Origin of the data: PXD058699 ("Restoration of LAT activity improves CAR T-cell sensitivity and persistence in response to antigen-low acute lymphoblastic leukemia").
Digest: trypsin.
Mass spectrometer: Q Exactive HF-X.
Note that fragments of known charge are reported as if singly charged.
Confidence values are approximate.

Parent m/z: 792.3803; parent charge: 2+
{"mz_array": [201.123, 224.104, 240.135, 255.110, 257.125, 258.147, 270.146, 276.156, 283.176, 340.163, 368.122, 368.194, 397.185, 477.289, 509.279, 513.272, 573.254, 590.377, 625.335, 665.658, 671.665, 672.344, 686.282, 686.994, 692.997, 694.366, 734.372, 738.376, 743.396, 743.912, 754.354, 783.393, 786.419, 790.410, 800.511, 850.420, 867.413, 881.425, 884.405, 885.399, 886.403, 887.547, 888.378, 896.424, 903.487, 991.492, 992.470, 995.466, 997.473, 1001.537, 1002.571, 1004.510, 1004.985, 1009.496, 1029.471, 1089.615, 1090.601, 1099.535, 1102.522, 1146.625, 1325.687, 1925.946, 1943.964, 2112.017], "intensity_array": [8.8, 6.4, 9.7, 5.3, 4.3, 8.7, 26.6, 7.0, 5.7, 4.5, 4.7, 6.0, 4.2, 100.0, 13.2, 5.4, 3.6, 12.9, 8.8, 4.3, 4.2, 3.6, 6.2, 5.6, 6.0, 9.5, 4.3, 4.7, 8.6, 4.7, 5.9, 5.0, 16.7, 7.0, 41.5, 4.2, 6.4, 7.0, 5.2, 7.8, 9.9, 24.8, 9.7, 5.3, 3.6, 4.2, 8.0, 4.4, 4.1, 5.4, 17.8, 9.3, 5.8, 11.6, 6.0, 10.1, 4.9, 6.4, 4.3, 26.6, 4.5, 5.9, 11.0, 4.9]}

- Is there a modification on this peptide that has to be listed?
  Yes, the peptide is modified: phosphorylation on S3 and a heavy SILAC label on R15.

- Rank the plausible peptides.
  - AAS(ph)QGSDSPLLPAQR(+6) (secure)

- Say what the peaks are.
  - 340.163: b4-H3PO4
- 397.185: b5-H3PO4
- 477.289: y4
- 590.377: y5
- 686.282: b8-H3PO4
- 743.396: parent-H3PO4^2
- 800.511: y7
- 887.547: y8
- 1002.571: y9
- 1009.496: b11-H3PO4
- 1146.625: y11

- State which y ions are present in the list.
  y4, y5, y7, y8, y9 and y11.

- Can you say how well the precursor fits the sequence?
  Referenced to the computed m/z of 792.3797, the error is +0.8 ppm.